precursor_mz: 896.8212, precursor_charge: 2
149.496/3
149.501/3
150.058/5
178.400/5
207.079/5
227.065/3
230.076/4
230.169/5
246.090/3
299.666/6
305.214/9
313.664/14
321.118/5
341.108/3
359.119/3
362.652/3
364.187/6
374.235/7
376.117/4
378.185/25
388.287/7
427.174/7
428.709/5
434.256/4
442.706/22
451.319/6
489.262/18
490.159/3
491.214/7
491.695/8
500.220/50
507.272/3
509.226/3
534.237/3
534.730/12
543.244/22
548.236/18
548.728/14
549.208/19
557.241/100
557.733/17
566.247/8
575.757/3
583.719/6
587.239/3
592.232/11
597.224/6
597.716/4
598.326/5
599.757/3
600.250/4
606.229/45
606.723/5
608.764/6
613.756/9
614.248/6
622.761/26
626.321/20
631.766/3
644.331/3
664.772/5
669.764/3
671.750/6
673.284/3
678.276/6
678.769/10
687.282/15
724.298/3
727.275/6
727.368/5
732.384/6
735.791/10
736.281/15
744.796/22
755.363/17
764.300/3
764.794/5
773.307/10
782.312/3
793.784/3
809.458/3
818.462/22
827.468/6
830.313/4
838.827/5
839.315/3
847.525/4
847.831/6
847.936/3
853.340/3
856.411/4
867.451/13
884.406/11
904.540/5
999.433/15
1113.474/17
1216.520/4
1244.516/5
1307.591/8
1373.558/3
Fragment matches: 150.058 (y1 +M) | 207.079 (y2 +G) | 587.239 (b2 +[TMTpro]-S[Phospho]D) | 724.298 (b3 +H) | 853.340 (b4 +E) | 549.208 (b6++ +ED) | 606.229 (b7++ +N) | 671.750 (b8++ +M) | 793.784 (b10++ +ED) | 489.262 (b2-H3PO4) | 626.321 (b3-H3PO4) | 755.363 (b4-H3PO4) | 884.406 (b5-H3PO4) | 999.433 (b6-H3PO4) | 500.220 (b6-H3PO4++) | 1113.474 (b7-H3PO4) | 557.241 (b7-H3PO4++) | 597.224 (b7-H2O++) | 597.716 (b7-NH3++) | 1244.516 (b8-H3PO4) | 622.761 (b8-H3PO4++) | 1373.558 (b9-H3PO4) | 687.282 (b9-H3PO4++) | 744.796 (b10-H3PO4++) | 773.307 (b11-H3PO4++) | 847.831 (precursor-H3PO4++) | 230.076 (int. DN) | 246.090 (int. NM) | 341.108 (int. EDN-H2O) | 359.119 (int. EDN) | 376.117 (int. MED) | 490.159 (int. EDNM) | 305.214 (intact tag)
Candidates, best first:
- [TMTpro]-S[Phospho]DHEEDNMEDGM: 99%
Mods: a TMTpro tag on the N-terminus and phosphorylation on S1
Chemical formula: C60[13C]7H103N16[15N]2O33PS2
Mass error: -0.6 ppm
Explained intensity: 50%
Bond coverage: 8 of 11
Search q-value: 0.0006
Order not shown by the fragments: S1-D2, E5-D6, E9-D10

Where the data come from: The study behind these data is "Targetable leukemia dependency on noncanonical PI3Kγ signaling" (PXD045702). The material is from Homo sapiens. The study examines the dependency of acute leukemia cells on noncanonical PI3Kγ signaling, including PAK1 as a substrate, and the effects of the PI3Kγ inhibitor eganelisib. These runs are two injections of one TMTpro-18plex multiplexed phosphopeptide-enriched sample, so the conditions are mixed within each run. Experimental condition: extract: phosphopeptide enrichment (Fe-NTA). The protease used was trypsin. Instrument: Orbitrap Fusion Lumos, HCD.